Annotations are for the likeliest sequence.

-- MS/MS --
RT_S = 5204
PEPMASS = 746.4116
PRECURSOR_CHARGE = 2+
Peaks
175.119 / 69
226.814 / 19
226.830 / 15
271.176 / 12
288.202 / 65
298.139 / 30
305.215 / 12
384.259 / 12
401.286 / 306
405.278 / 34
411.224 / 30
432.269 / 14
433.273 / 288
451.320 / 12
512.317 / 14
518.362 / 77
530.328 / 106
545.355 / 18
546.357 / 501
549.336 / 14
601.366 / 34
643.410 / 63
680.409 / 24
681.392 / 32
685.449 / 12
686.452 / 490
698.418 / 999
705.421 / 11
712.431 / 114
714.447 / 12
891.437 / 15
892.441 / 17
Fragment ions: 175.119 (y1); 288.202 (y2); 401.286 (y3); 530.328 (y4); 601.366 (y5); 698.418 (y6); 433.273 (b1); 546.357 (b2); 643.410 (b3); 271.176 (y2-17); 384.259 (y3-17); 512.317 (y4-18); 680.409 (y6-18); 681.392 (y6-17); 405.278 (a1); 518.362 (a2); 298.139 (internal PAE); 411.224 (internal PAEL); 305.215 (whole tag)
Rank 1: [TMTpro]-QLPC[Trioxidation]PAELLR - 0.90
Calculated monoisotopic mass: 1490.8088 Da
Precursor mass error: -0.1 ppm
Bond coverage: 9 of 9
Precursor neutral mass: 1490.809 Da
Residues whose order the peaks leave open: none

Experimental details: Protease: trypsin. Run on Orbitrap Fusion Lumos.